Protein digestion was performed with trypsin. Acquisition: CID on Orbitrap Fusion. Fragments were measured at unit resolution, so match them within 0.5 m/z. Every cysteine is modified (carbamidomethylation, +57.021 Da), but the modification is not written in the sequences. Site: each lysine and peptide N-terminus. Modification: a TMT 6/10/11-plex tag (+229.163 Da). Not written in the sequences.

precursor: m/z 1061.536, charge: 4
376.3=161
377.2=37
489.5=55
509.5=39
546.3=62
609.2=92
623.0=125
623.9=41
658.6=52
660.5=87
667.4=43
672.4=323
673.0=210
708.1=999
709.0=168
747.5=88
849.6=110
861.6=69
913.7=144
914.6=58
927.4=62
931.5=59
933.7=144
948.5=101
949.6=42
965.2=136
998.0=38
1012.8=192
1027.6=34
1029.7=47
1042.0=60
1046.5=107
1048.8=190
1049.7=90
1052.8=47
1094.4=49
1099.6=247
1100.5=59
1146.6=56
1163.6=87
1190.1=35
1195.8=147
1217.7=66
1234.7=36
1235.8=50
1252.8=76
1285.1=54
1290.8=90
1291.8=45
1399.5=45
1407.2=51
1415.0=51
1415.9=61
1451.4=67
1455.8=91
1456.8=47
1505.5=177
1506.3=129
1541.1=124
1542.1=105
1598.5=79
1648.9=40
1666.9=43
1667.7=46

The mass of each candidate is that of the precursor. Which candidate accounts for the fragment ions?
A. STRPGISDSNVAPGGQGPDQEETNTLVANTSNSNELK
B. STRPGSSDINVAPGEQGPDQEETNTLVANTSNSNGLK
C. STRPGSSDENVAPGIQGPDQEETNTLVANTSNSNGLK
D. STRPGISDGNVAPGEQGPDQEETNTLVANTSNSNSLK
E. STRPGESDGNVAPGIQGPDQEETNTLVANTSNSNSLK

Selected: B, STRPGSSDINVAPGEQGPDQEETNTLVANTSNSNGLK. Matches (b and y ions) = 8 for A, 23 for B, 21 for C, 6 for D and 5 for E.

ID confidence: confident, 99%
Fragment assignments: {"376.3": "y1", "377.2": "y1 M+1", "489.5": "y2", "509.5": "b8++", "623.0": "b10++", "660.5": "y4", "667.4": "y11++", "672.4": "b11++", "708.1": "b12++", "747.5": "y5", "849.6": "b15++", "861.6": "y6", "913.7": "b16++", "931.5": "y7-NH3", "948.5": "y7", "949.6": "y7 M+1", "1146.6": "y9-NH3", "1163.6": "y9", "1217.7": "y10-NH3", "1234.7": "y10", "1399.5": "b25++", "1455.8": "b26++", "1505.5": "b27++", "1541.1": "b28++"}